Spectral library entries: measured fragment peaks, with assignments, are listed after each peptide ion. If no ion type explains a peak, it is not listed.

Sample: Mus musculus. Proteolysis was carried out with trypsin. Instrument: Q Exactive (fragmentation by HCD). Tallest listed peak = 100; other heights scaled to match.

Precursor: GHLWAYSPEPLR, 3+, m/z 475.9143
102.055 → 3 <imm(E)>
110.071 → 18 <imm(H)>
136.075 → 100 <imm(Y)>
157.097 → 3 <int. SP-CO>
158.092 → 6 <y_1-NH3>
159.091 → 6 <imm(W)>
167.093 → 9 <a_2>
175.118 → 34 <y_1>
183.149 → 9 <int. PL-CO>
185.092 → 5 <int. SP>
193.131 → 7 <y_3++>
195.087 → 34 <b_2>
199.107 → 25 <int. PE-CO>
211.143 → 7 <int. PL>
227.102 → 20 <int. PE>
271.176 → 5 <y_2-NH3>
288.202 → 3 <y_2>
300.170 → 3 <int. LW>
306.178 → 22 <y_5++>
308.171 → 27 <b_3>
367.245 → 3 <y_3-H2O>
368.227 → 15 <y_3-NH3>
371.207 → 7 <int. LWA>
385.255 → 97 <y_3>
494.247 → 9 <b_4>
496.286 → 8 <y_4-H2O>
514.297 → 19 <y_4>
537.290 → 7 <a_5>
565.286 → 36 <b_5>
611.349 → 83 <y_5>
698.383 → 19 <y_6>
700.353 → 7 <a_6>
728.353 → 14 <b_6>
815.379 → 3 <b_7>
Match confidence: very strong

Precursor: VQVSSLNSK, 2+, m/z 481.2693
101.071 → 82 <imm(Q)>
129.102 → 100 <y_1-H2O>
130.086 → 27 <y_1-NH3>
147.113 → 46 <y_1>
211.108 → 18 <b_2-NH3>
228.134 → 39 <b_2>
348.189 → 8 <y_3>
422.728 → 7 <y_8-H2O++>
461.275 → 6 <y_4>
548.303 → 7 <y_5>
635.334 → 29 <y_6>
734.405 → 36 <y_7>
845.437 → 7 <y_8-NH3>
Match confidence: very strong

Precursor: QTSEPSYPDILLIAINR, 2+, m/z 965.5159
101.071 → 17 <a_1>
102.055 → 9 <imm(E)>
136.075 → 16 <imm(Y)>
157.097 → 5 <int. PS-CO>
167.081 → 7 <int. PS-H2O>
175.119 → 11 <y_1>
185.092 → 19 <int. PS>
199.071 → 14 <int. SE-H2O>
199.180 → 12 <int. IL-CO>
202.118 → 8 <a_2>
212.103 → 14 <b_2-H2O>
213.087 → 12 <b_2-NH3>
217.081 → 11 <int. SE>
227.175 → 6 <int. IL>
230.113 → 19 <b_2>
299.135 → 7 <b_3-H2O>
326.171 → 5 <int. PDI>
402.245 → 5 <y_3>
428.176 → 19 <b_4-H2O>
429.165 → 5 <b_4-NH3>
439.254 → 3 <int. PDIL>
446.187 → 8 <b_4>
473.282 → 20 <y_4>
586.367 → 10 <y_5>
699.452 → 11 <y_6>
742.922 → 6 <y_13++>
775.327 → 3 <b_7-H2O>
812.535 → 13 <y_7>
925.624 → 17 <y_8>
956.513 → 14 <parent-H2O++>
1040.637 → 5 <y_9>
1137.697 → 100 <y_10>
1300.754 → 11 <y_11>
1387.806 → 10 <y_12>
1484.845 → 77 <y_13>
1613.877 → 4 <y_14>
1700.919 → 9 <y_15>
Match confidence: very strong